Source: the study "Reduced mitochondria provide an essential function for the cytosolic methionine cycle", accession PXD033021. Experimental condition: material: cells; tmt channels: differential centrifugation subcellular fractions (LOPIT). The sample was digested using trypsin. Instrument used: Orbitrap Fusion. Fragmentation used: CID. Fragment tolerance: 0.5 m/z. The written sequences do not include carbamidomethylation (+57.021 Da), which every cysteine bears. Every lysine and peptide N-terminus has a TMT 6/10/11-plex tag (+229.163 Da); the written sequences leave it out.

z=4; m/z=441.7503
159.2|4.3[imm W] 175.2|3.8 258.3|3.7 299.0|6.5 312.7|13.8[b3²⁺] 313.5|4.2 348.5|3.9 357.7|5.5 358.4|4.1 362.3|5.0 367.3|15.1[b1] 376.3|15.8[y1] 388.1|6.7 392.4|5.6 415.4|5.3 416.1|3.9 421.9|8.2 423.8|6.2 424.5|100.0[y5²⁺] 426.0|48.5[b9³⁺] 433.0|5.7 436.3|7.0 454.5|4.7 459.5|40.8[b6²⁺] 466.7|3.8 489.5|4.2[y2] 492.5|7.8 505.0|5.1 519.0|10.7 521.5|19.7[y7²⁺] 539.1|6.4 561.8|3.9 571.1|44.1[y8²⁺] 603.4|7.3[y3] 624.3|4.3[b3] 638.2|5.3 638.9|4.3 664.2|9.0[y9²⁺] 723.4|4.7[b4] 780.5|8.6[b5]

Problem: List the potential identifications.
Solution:
* HAWVGHPM(ox)NLK (99%)

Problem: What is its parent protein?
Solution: Thiol-disulfide oxidoreductase ResA (PAPYR_6216, A0ABQ8UIR7), residues 238 to 248; it is shared, with other genes numbering 1.